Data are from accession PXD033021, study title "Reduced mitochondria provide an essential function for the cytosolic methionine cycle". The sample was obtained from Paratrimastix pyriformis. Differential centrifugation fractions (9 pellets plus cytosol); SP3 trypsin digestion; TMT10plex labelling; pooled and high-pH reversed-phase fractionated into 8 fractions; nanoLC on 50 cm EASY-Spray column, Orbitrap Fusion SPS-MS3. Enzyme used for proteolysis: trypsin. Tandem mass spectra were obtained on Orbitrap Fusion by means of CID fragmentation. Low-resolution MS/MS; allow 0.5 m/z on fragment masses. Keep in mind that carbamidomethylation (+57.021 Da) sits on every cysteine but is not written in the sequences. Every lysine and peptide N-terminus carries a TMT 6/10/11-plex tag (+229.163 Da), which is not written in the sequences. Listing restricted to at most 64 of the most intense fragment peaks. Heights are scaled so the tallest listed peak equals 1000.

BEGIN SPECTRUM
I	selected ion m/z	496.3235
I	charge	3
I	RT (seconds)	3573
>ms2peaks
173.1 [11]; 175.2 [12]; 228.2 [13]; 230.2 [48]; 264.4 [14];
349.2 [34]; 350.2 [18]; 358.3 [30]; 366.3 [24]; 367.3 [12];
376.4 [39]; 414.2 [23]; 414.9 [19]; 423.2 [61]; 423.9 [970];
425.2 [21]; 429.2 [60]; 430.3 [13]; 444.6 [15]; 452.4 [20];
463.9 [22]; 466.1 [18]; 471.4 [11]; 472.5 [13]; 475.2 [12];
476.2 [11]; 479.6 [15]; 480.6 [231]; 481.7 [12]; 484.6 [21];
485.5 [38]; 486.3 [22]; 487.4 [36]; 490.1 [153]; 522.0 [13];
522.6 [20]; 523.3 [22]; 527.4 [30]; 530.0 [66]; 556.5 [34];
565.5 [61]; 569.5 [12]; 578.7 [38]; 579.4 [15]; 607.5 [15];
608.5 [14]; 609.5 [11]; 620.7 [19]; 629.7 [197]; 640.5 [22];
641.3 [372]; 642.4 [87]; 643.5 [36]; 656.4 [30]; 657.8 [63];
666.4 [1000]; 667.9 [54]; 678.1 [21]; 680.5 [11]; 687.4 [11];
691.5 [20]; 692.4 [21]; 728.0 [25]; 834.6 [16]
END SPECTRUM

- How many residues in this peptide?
  Number of residues: 8.

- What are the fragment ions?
  376.4 is y1+ | 423.9 is y3++ | 530.0 is y5++ | 565.5 is y6++ | 429.2 is b3+ | 641.3 is b5+ | 430.3 is b3+ isotope | 642.4 is b5+ isotope

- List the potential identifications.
  GAAPDLKK [confident, 99%]

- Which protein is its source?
  Small nuclear ribonucleoprotein G (PAPYR_4105, A0ABQ8UKH3), residues 6 to 13.

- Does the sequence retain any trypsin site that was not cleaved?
  1: after K7.